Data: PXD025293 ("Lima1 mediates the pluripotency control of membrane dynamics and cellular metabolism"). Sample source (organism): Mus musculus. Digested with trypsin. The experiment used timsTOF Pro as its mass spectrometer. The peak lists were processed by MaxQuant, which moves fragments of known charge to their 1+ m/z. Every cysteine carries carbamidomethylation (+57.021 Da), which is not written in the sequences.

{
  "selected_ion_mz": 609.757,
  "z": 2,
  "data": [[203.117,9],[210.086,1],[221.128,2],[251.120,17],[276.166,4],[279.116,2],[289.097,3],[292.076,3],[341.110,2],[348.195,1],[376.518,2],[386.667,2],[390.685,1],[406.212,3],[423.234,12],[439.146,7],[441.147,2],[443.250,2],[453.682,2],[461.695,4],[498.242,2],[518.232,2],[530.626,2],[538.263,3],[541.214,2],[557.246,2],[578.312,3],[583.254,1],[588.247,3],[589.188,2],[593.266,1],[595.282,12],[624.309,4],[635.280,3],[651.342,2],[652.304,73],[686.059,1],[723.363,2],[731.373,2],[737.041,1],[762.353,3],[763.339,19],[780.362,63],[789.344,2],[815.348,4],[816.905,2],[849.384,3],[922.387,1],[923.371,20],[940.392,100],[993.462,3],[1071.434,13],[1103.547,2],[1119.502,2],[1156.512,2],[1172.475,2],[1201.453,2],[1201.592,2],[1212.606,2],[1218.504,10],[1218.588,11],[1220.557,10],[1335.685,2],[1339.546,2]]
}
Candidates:
- FMCQGGDFTR, almost certain
Modified residues: only the fixed ones; Chemical formula: C51H75N15O16S2; Calculated monoisotopic mass: 1217.4958 Da; Organism: Mus musculus; Precursor neutral mass: 1217.499 Da
Assigned peaks: 251.120 (a2) | 276.166 (y2) | 279.116 (b2) | 289.097 (int(CQ)) | 292.076 (int(MC)) | 390.685 (y7++) | 406.212 (y3-NH3) | 423.234 (y3) | 439.146 (b3) | 461.695 (y8-H2O++) | 538.263 (y4) | 595.282 (y5) | 635.280 (y6-NH3) | 652.304 (y6) | 762.353 (y7-H2O) | 763.339 (y7-NH3) | 780.362 (y7) | 922.387 (y8-H2O) | 923.371 (y8-NH3) | 940.392 (y8) | 1071.434 (y9) | 1218.504 (p)